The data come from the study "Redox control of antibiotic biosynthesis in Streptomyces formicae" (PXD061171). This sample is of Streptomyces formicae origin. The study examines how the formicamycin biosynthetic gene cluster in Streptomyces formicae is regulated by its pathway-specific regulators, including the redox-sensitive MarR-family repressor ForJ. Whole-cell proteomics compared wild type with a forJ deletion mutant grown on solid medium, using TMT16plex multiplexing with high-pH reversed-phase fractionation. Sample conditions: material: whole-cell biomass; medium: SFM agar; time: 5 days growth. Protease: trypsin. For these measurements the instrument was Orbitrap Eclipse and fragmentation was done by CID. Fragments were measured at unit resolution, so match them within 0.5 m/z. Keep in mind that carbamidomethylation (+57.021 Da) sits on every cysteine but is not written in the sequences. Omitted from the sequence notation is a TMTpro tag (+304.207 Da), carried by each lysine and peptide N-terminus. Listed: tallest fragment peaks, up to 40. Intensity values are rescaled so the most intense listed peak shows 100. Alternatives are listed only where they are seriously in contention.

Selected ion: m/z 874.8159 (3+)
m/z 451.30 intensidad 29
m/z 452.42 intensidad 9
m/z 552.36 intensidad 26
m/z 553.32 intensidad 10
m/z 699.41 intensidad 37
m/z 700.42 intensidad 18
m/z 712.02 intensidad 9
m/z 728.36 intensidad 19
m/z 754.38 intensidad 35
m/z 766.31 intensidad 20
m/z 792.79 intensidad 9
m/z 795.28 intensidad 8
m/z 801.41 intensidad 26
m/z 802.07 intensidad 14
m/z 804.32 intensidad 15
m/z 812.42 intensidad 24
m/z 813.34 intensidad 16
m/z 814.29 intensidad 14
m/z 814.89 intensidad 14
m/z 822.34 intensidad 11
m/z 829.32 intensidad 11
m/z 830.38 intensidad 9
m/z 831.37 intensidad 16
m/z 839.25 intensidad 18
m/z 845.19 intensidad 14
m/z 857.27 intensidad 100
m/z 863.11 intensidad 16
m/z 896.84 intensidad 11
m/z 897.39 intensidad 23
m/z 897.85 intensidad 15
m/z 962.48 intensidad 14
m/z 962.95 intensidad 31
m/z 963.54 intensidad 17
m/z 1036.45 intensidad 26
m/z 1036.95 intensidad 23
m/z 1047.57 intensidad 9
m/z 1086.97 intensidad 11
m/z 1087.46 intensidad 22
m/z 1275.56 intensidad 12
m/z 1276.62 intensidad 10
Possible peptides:
1. ISGEQLDDLFTTWLFTK, probability 0.90
Calculated monoisotopic mass: 2621.4238 Da | Mass error: +0.8 ppm | Bond coverage: 7 of 16 | Protein match: Aminopeptidase N (KY5_5634, A0A291QGC1) | Organism: Streptomyces formicae | Neutral mass: 2621.426 Da
What each peak is: y1 (451.30), y1 isotope (452.42), y2 (552.36), y2 isotope (553.32), y3 (699.41), y3 isotope (700.42), b10 2+ (712.02), b5-H2O (801.41), y4 (812.42), y4 isotope (813.34), b14 2+ (962.95), b15 2+ (1036.45), b7 (1047.57), b16 2+ (1086.97), b9 (1275.56), b9 isotope (1276.62)